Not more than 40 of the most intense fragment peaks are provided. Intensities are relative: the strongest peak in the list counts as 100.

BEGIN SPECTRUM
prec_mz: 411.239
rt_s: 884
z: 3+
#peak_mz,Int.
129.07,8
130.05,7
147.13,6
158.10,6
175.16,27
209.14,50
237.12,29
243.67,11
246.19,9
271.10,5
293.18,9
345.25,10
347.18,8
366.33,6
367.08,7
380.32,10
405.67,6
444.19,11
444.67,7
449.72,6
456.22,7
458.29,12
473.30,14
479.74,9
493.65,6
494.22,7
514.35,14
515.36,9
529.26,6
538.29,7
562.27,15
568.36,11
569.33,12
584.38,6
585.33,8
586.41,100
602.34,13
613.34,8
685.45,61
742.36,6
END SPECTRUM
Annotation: 175.16 y1+, 246.19 y2+, 345.25 y3+, 473.30 y4+, 237.12 y4++, 602.34 y5+, 380.32 b6++, 444.19 b7++, 529.26 b9++, 158.10 y1-NH3+, 456.22 y4-NH3+, 584.38 y5-H2O+, 585.33 y5-NH3+, 366.33 b3-H2O+, 514.35 b4-NH3+, 613.34 b5-NH3+
Peptide: ARRFVEQVAR - 99%
PTMs: none
Chemical formula: C53H90N20O14
Calculated mass: 1230.6945 Da
Protein: Collagen alpha-2(VI) chain (COL6A2, P12110)
Protein positions: 852-861
Taxon: Homo sapiens
Observed mass: 1230.695 Da
Order not shown by the fragments: A1-V5

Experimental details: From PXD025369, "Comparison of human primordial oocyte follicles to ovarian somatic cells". The specimen is from Homo sapiens. Sample details: clinical group: ovarian surgery patients. Digested with trypsin. The instrument in this experiment was Orbitrap Eclipse; ions were fragmented by HCD. MS2 resolution: low (0.5 m/z tolerance).